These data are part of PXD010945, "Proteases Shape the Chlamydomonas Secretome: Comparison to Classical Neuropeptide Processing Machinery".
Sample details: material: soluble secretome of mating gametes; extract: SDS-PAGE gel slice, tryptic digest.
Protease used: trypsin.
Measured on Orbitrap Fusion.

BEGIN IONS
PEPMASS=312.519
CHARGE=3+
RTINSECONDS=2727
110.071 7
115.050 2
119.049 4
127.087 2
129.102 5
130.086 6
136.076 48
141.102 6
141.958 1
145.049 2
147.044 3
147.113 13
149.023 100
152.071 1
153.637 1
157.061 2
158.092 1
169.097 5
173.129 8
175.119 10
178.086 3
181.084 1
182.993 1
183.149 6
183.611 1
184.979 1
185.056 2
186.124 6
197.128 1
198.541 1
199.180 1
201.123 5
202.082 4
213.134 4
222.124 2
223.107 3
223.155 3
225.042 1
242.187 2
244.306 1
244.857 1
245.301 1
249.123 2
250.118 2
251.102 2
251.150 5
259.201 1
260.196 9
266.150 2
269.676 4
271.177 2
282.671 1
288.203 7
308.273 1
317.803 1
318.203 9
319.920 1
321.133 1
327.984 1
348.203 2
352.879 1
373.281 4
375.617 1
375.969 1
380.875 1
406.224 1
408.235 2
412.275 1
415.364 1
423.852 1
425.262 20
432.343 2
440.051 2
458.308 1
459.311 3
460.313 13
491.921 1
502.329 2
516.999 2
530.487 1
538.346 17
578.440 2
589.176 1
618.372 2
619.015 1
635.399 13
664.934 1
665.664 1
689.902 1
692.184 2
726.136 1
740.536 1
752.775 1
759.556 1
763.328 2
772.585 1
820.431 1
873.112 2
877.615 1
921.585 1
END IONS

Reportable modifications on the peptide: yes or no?
No modification to report.

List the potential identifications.
- SNVPLHLR: 99%

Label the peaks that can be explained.
175.119 (y(1)), 288.203 (y(2)), 425.262 (y(3)), 213.134 (y(3) 2+), 538.346 (y(4)), 269.676 (y(4) 2+), 635.399 (y(5)), 318.203 (y(5) 2+), 202.082 (b(2)), 158.092 (y(1)-NH3), 271.177 (y(2)-NH3), 408.235 (y(3)-NH3), 618.372 (y(5)-NH3), 185.056 (b(2)-NH3), 348.203 (internal PLH), 110.071 (imm(H))

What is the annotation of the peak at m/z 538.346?
m/z 538.346: y(4), the last 4 residues (LHLR), charge 1+.

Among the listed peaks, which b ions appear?
b2.

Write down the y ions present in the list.
y1, y2, y3, y4 and y5.